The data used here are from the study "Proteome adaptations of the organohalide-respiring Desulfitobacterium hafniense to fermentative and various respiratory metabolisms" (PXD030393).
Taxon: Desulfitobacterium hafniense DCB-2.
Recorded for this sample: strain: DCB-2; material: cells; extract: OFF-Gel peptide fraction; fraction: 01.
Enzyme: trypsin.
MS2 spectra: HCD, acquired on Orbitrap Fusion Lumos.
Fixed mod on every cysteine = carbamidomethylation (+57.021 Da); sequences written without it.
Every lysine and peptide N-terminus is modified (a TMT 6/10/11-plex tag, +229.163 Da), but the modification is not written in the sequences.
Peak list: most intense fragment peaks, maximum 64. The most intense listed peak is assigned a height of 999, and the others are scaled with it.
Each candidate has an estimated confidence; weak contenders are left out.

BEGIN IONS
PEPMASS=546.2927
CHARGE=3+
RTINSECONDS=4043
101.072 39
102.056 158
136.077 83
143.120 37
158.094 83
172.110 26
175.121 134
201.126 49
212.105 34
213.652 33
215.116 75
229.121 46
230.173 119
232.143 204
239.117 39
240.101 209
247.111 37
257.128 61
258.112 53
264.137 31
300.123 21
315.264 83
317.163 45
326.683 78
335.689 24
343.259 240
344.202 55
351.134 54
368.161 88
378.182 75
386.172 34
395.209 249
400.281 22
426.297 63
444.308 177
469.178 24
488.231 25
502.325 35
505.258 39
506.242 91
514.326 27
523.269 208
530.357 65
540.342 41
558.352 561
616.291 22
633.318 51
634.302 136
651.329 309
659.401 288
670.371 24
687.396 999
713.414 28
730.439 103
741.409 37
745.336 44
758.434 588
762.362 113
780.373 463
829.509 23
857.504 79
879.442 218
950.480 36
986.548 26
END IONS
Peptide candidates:
  ITNEAVEQQYGR: confident
Formula: C67[13C]4H114N19[15N]O24
Precursor error: +8.7 ppm
Bonds covered: 11 of 11
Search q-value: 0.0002
Source protein: Citryl-CoA lyase (Dhaf_3086, B8G048)
Location: 165-176
Taxon: Desulfitobacterium hafniense
Neutral mass: 1635.856 Da
Order not fixed by the main ion series: none
What each peak is: 101.072 is imm(Q) | 102.056 is imm(E) | 136.077 is imm(Y) | 158.094 is y1-17 | 175.121 is y1 | 201.126 is internal VE-28 | 215.116 is y2-17 | 229.121 is internal VE | 230.173 is whole tag | 232.143 is y2 | 240.101 is internal EQ-18 | 257.128 is internal QQ | 258.112 is internal EQ | 315.264 is a1 | 343.259 is b1 | 368.161 is internal EQQ-18 | 378.182 is y3-17 | 386.172 is internal EQQ | 395.209 is y3 | 426.297 is b2-18 | 444.308 is b2 | 505.258 is y4-18 | 506.242 is y4-17 | 523.269 is y4 | 530.357 is a3 | 540.342 is b3-18 | 558.352 is b3 | 634.302 is y5-17 | 651.329 is y5 | 659.401 is a4 | 670.371 is b4-17 | 687.396 is b4 | 730.439 is a5 | 741.409 is b5-17 | 758.434 is b5 | 762.362 is y6-18 | 780.373 is y6 | 829.509 is a6 | 857.504 is b6 | 879.442 is y7 | 950.480 is y8 | 986.548 is b7